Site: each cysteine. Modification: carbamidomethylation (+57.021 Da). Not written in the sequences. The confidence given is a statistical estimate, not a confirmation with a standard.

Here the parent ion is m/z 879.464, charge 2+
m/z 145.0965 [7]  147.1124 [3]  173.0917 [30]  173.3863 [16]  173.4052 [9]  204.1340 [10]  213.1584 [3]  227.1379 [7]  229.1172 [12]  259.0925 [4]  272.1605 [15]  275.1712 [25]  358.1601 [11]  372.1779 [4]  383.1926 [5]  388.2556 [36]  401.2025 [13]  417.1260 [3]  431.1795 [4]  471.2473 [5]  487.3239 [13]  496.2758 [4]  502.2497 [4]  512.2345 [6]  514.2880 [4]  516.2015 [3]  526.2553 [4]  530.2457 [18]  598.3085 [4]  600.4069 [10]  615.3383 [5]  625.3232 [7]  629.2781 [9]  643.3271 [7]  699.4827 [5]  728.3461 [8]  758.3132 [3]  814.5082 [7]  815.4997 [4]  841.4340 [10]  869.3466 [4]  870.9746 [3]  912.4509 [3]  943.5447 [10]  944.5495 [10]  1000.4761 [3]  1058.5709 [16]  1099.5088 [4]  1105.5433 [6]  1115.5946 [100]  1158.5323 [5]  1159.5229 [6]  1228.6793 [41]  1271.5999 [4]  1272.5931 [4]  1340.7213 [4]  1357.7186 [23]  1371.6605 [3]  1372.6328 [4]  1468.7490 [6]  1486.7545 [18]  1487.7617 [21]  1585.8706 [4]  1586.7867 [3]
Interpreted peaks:
mz,ion
1115.5946,y11
1228.6793,y12
388.2556,y4
173.0917,b2
275.1712,y3
1357.7186,y13
1487.7617,y14 13C
1486.7545,y14
530.2457,b5
1058.5709,y10
272.1605,b3
487.3239,y5
401.2025,b4
229.1172,int VE
358.1601,int VEE
600.4069,y6
944.5495,y9 13C
204.1340,y2
943.5447,y9
145.0965,a2
643.3271,b6
814.5082,y8
625.3232,b6-H2O
1468.7490,y14-H2O
512.2345,b5-H2O
699.4827,y7
383.1926,b4-H2O
615.3383,a6
471.2473,int VEEL
259.0925,int EE
372.1779,int EEL
1272.5931,b12 13C
1271.5999,b12
502.2497,a5
417.1260,int GDED
213.1584,int VL
147.1124,y1
Best candidate: TAVEELGDEDVLVIAGK, probability 99%
Formula: C76H128N18O29
Observed mass: 1756.913 Da
Stretches of unproven order: T1-A2

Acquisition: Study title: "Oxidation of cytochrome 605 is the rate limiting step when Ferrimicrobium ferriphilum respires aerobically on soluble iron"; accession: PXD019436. Source species: Ferrimicrobium acidiphilum DSM 19497. The sample: run type: fraction series; strain: DSM 19497; material: cells; fraction: basic reverse phase fraction 05. Cleaved with trypsin. The peptide ions were fragmented by HCD; the mass spectrometer was Orbitrap Fusion.